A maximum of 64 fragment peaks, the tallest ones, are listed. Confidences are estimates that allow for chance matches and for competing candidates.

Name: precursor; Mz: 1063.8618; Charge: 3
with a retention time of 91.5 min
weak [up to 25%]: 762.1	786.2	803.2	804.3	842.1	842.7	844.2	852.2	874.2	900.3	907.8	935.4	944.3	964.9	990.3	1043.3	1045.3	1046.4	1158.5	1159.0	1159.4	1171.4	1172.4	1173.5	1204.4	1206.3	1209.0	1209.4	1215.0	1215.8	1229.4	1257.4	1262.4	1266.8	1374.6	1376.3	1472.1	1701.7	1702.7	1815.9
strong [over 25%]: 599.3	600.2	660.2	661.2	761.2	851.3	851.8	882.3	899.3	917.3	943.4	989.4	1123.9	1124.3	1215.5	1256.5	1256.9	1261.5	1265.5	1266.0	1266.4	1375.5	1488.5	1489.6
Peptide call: KASEDALEVIN[+0.9840]GFLPETLGGSADLTPSNNTK
Reliability: fairly confident
Modified residues: deamidation on N11
Elemental formula: C137H221N35O52
Calculated monoisotopic mass: 3188.5725 Da
Observed mass: 3188.564 Da
Order not fixed by the main ion series: K1-E8, I10-N11, G12-F13, E16-T17, G20-A22, P26-N29, T30-K31
Peak identities: 660.2 y6, 661.2 y6 13C, 761.2 y7, 762.1 y7 13C, 803.2 y16^2, 844.2 b8, 851.3 y17^2, 874.2 y8, 907.8 y18^2, 943.4 b9, 944.3 b9 13C, 964.9 b18^2, 989.4 y9, 990.3 y9 13C, 1123.9 y22^2, 1159.0 b23^2, 1171.4 b11, 1172.4 b11 13C, 1173.5 y23^2, 1204.4 y12, 1215.5 b24^2, 1256.5 b25-18^2, 1261.5 y13, 1262.4 y13 13C, 1265.5 b25^2, 1374.6 y14, 1375.5 b13, 1472.1 b29^2, 1488.5 b14, 1489.6 b14 13C, 1701.7 y17, 1702.7 y17 13C, 1815.9 b17

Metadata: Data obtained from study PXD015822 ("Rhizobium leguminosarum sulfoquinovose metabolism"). Sample origin: Rhizobium cf. leguminosarum. Proteins were proteolysed with trypsin. Measured on LTQ Orbitrap Elite (CID). Fragment m/z values are accurate only to about 0.5.